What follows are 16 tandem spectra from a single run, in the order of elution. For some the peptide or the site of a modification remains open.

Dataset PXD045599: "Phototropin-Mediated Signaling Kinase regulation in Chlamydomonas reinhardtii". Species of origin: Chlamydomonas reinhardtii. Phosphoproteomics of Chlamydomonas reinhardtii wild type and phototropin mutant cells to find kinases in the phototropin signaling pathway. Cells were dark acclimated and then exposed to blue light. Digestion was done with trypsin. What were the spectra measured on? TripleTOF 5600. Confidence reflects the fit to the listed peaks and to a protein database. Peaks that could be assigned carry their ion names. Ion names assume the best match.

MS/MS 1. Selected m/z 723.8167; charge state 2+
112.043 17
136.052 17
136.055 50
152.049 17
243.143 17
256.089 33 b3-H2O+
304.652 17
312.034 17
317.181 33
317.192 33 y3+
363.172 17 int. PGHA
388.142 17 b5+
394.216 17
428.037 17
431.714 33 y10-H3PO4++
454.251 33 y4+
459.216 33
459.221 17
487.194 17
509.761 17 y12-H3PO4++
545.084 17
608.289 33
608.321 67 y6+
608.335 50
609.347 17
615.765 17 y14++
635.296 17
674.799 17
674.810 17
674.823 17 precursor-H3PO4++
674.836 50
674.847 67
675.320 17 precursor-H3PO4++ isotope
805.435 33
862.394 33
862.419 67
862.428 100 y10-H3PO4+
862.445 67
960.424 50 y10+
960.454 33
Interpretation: SEGGGVGGAS(ph)PGHAAR
ID confidence: 90%
Calculated monoisotopic mass: 1445.6049 Da
Protein: THO complex subunit 2 (CHLRE_12g507700v5, A0A2K3D2S9)
Observed mass: 1445.619 Da

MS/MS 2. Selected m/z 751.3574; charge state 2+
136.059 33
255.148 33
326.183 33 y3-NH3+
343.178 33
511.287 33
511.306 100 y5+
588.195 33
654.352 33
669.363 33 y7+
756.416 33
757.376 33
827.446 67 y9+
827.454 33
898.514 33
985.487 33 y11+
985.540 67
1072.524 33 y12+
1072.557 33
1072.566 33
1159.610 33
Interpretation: NGNGSSSAASSAPAPAR
ID confidence: 90%
Calculated monoisotopic mass: 1500.6917 Da
Observed mass: 1500.700 Da

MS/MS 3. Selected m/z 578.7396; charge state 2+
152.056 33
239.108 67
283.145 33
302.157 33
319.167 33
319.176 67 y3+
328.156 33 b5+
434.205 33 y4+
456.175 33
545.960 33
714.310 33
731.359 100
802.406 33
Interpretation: GGAAADS(ph)LDGSR
ID confidence: 90%
Calculated monoisotopic mass: 1155.4557 Da
Protein: Uncharacterized protein (CHLRE_12g510550v5, A0A2K3D2L5)
Observed mass: 1155.465 Da

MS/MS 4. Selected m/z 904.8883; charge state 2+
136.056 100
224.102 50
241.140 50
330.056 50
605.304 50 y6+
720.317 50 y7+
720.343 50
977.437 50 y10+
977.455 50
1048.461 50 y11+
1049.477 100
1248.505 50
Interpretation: (pyro)-QKS(ph)PGAEAAADDSASGQR
ID confidence: 60%
Observed mass: 1807.762 Da

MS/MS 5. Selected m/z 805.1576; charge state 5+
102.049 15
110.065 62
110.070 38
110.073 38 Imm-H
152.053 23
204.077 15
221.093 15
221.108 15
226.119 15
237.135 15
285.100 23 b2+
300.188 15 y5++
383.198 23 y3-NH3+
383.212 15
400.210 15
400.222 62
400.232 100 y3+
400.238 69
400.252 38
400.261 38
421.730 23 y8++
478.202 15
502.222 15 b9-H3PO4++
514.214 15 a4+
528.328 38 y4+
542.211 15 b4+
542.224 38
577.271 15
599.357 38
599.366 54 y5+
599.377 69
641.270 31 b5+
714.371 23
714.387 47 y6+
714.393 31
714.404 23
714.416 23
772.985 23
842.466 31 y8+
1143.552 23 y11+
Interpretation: HM(ox)QEVHGVS(ph)IQHDSDDERDKEAPAAGEDGADAKPQR
ID confidence: 75%
Competing matches: HM(ox)QEVHGVSIQHDS(ph)DDERDKEAPAAGEDGADAKPQR (confidence 15%)
The peaks do not settle the modification site.
Protein: C2H2-type domain-containing protein (CHLRE_03g152150v5, A8J2L0)
Observed mass: 4020.752 Da

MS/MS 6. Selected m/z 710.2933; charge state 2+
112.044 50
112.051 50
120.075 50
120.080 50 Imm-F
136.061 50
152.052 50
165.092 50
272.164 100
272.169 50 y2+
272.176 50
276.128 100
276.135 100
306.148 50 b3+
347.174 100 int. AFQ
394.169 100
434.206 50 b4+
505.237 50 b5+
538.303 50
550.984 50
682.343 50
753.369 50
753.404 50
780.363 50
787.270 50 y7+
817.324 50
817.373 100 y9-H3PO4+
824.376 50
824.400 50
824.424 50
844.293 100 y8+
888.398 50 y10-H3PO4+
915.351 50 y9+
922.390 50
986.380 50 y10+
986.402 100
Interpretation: SAFQAAGSGM(ox)GS(ph)PR
ID confidence: 85%
Competing matches: SAFQAAGS(ph)GM(ox)GSPR (confidence 5%)
The peaks do not settle the modification site.
Calculated monoisotopic mass: 1418.5650 Da
Protein: cyclin-dependent kinase (CHLRE_17g698550v5, A0A2K3CNS6)
Observed mass: 1418.572 Da

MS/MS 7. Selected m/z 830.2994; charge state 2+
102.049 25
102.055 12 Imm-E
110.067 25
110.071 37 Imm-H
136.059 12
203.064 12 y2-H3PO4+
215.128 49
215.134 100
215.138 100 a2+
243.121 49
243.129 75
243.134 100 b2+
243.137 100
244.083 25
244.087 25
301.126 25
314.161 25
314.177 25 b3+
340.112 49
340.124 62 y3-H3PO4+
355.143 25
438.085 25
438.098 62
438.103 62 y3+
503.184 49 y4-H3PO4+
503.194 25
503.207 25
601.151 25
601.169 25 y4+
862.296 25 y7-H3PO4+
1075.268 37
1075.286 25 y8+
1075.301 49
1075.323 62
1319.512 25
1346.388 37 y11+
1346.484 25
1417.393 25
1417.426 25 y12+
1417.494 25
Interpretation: LEAGDVDDEDYHS(ph)D
ID confidence: 99%
Calculated monoisotopic mass: 1658.5621 Da
Protein: Uncharacterized protein (CHLRE_10g455500v5, A8I0F0)
Observed mass: 1658.584 Da

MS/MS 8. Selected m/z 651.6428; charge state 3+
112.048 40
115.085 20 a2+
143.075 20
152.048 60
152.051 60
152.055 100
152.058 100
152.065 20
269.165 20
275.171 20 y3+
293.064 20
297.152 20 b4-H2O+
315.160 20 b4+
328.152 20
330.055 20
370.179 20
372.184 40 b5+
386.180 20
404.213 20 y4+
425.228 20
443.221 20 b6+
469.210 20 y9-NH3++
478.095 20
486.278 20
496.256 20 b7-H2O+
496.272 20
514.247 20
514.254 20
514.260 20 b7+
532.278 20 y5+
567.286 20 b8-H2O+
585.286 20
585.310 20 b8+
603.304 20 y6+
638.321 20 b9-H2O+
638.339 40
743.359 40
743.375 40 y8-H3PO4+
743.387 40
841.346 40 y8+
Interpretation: AAATGAAAAAGSQLAS(ph)AQEAGK
ID confidence: 90%
Calculated monoisotopic mass: 1951.9000 Da
Protein: Uncharacterized protein (CHLRE_06g263250v5, A0A2K3DMT2)
Observed mass: 1951.907 Da

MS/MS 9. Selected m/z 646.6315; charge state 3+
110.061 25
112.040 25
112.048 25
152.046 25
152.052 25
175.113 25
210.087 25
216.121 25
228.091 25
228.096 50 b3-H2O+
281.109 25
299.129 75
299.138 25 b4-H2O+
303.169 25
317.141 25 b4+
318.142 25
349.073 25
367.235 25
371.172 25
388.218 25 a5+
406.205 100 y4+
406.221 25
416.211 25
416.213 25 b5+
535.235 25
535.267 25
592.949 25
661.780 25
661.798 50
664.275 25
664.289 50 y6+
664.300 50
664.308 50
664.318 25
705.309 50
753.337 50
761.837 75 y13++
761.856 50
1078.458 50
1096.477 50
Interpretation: GSTAVLSKSS(ph)FEEESGSR
ID confidence: 30%
Competing matches: GSTAVLSKS(ph)SFEEESGSR (confidence 20%); GSTAVLS(ph)KSSFEEESGSR (confidence 10%)
The peaks do not settle the modification site.
Observed mass: 1936.873 Da

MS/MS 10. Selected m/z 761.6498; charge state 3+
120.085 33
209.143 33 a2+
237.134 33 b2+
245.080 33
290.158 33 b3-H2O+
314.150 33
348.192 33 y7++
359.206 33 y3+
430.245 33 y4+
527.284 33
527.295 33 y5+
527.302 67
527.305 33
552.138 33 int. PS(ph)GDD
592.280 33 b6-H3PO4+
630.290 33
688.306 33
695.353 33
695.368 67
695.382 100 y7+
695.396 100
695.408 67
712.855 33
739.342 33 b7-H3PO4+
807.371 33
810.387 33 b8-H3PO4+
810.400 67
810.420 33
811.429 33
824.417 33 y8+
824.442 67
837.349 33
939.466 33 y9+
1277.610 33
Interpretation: HVAS(ph)TNFAPS(ph)GDDEPAPAPSR
ID confidence: 60%
Competing matches: HVAST(ph)NFAPS(ph)GDDEPAPAPSR (confidence 40%)
The peaks do not settle the modification site.
Protein: Intraflagellar transport protein 43 (IFT43, A8HYP5)
Observed mass: 2281.928 Da

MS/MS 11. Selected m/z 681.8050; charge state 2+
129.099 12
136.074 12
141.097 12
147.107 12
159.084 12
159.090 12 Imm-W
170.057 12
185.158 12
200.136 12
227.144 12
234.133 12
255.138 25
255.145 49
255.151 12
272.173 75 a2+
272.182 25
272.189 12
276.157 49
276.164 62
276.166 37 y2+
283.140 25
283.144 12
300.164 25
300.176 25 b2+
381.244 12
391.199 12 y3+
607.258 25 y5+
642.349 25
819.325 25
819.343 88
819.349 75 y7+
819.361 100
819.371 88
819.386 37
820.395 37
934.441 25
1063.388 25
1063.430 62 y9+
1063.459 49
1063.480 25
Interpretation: WLEDPDSEDTR
ID confidence: 99%
Calculated monoisotopic mass: 1361.5735 Da
Observed mass: 1361.595 Da

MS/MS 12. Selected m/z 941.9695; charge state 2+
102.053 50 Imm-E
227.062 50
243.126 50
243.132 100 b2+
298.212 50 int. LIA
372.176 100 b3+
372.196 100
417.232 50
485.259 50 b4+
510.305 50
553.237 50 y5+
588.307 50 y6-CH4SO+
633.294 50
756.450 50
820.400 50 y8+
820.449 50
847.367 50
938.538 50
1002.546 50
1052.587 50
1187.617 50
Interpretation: LEELIANIS(ph)PAVSM(ox)SGR
ID confidence: 90%
Calculated monoisotopic mass: 1881.8907 Da
Protein: VTT domain-containing protein (CHLRE_16g690350v5, A0A2K3CU74)
Observed mass: 1881.924 Da

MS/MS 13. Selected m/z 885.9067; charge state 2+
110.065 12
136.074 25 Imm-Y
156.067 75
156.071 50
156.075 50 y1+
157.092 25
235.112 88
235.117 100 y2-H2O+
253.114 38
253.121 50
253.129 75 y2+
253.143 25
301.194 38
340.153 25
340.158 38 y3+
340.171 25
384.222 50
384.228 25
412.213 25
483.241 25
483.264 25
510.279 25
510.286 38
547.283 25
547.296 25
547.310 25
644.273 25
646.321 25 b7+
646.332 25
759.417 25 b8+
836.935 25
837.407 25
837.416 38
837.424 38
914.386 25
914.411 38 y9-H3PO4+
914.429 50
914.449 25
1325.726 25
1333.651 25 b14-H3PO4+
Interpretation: YPSGGLALGS(ph)YDGISPH
ID confidence: 55%
Competing matches: YPSGGLALGSY(ph)DGISPH (confidence 20%); YPSGGLALGSYDGIS(ph)PH (confidence 10%)
The peaks do not settle the modification site.
Observed mass: 1769.799 Da

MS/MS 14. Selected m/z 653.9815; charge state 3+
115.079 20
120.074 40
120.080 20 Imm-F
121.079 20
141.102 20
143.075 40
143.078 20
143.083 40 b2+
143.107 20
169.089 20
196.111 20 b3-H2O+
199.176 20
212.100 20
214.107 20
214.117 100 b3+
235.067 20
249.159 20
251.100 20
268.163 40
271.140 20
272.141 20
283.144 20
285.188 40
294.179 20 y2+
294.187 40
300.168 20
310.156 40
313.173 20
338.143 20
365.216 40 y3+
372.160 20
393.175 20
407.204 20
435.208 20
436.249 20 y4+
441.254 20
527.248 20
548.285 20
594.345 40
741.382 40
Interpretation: AAAVGGGSPPLNFM(ox)S(ph)AAAFK
ID confidence: 75%
Competing matches: AAAVGGGS(ph)PPLNFM(ox)SAAAFK (confidence 15%)
The peaks do not settle the modification site.
Protein: Protein kinase domain-containing protein (CHLRE_07g355400v5, A0A2K3DLM8)
Observed mass: 1958.923 Da

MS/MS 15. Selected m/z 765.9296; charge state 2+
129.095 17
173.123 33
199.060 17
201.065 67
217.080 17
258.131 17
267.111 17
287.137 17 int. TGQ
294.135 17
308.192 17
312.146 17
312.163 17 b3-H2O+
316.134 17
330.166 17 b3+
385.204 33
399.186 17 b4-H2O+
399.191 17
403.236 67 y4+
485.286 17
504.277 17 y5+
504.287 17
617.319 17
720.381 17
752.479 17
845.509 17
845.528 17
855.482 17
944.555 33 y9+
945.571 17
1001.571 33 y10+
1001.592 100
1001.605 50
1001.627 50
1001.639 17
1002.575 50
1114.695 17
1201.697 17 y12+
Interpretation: SLESIGVDILTGQAK
ID confidence: 90%
Calculated monoisotopic mass: 1529.8301 Da
Protein: Dihydrolipoyl dehydrogenase (CHLRE_01g016514v5, A0A2K3E5S1)
Observed mass: 1529.845 Da

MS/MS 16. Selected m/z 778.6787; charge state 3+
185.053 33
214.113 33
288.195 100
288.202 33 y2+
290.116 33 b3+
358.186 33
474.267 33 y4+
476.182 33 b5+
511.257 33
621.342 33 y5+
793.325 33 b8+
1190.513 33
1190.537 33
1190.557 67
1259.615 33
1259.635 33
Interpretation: SMAADVM(ox)AALPS(ph)DEEVFADLR
ID confidence: 90%
Calculated monoisotopic mass: 2332.9957 Da
Protein: Uncharacterized protein (CHLRE_16g659950v5, A8J8M5)
Observed mass: 2333.014 Da